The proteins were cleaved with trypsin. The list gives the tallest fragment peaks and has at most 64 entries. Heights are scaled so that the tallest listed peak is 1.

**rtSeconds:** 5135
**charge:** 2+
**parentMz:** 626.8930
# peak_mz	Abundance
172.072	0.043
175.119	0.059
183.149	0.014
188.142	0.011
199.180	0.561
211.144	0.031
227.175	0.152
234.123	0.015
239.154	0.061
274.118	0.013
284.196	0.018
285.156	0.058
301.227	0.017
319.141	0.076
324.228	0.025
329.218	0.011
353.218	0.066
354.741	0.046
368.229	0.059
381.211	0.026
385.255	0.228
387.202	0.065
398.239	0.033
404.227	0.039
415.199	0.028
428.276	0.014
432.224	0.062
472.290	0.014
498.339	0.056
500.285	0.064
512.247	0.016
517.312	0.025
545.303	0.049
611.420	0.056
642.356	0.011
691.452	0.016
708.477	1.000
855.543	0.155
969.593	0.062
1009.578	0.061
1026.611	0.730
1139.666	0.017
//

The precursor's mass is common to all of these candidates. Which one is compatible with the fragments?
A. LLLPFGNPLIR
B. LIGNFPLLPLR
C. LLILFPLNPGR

B, sequence LIGNFPLLPLR. Looking at matched b and y ions, we get 4 for A, 15 for B and 3 for C.

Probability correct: 0.99
Fragment assignments:
* 172.072 = internal GN
* 175.119 = y1
* 183.149 = internal PL-CO
* 199.180 = a2
* 211.144 = internal PL
* 227.175 = b2
* 284.196 = b3
* 285.156 = internal IGN
* 319.141 = internal GNF
* 324.228 = internal PLL
* 354.741 = y6^2
* 368.229 = y3-NH3
* 381.211 = b4-NH3
* 385.255 = y3
* 398.239 = b4
* 428.276 = y7^2
* 432.224 = internal IGNF
* 498.339 = y4
* 517.312 = a5
* 545.303 = b5
* 611.420 = y5
* 642.356 = b6
* 691.452 = y6-NH3
* 708.477 = y6
* 855.543 = y7
* 969.593 = y8
* 1009.578 = y9-NH3
* 1026.611 = y9